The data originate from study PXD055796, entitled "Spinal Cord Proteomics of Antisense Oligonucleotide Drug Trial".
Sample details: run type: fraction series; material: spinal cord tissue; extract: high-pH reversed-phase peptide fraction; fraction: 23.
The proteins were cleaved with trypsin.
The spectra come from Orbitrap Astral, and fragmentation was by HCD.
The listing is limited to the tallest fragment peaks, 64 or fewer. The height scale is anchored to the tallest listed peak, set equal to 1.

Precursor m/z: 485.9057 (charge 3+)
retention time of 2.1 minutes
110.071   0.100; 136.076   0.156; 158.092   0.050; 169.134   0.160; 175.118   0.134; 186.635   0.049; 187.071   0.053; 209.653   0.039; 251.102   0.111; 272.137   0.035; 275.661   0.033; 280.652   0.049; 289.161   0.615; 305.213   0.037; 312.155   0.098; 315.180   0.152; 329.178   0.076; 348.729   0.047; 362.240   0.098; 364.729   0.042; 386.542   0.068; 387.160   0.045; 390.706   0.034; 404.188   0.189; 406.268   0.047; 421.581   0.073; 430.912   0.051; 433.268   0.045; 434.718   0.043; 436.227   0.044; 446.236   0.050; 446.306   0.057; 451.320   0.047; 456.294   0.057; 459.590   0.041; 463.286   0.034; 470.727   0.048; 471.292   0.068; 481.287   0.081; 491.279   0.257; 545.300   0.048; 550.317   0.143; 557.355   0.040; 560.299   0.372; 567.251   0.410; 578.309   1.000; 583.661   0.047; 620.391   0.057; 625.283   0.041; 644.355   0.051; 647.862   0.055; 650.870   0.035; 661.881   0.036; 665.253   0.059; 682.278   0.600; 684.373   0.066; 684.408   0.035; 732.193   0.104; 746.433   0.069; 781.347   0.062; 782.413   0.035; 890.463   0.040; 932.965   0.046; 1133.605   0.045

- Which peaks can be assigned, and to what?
  136.076 is imm. Y | 158.092 is y(1)-17 | 175.118 is y(1) | 272.137 is y(3)-17 | 289.161 is y(3) | 305.213 is whole tag | 312.155 is internal PVD | 387.160 is y(4)-17 | 404.188 is y(4) | 463.286 is a(2) | 491.279 is b(2) | 550.317 is a(3) | 560.299 is b(3)-18 | 567.251 is y(5) | 578.309 is b(3) | 665.253 is y(6)-17 | 682.278 is y(6) | 781.347 is y(7)

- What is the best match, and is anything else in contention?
  [TMTpro]-GESPVDYDGGR
Reliability: 0.99

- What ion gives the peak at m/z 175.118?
  m/z 175.118, ion y(1), the last residue (R), charge 1+.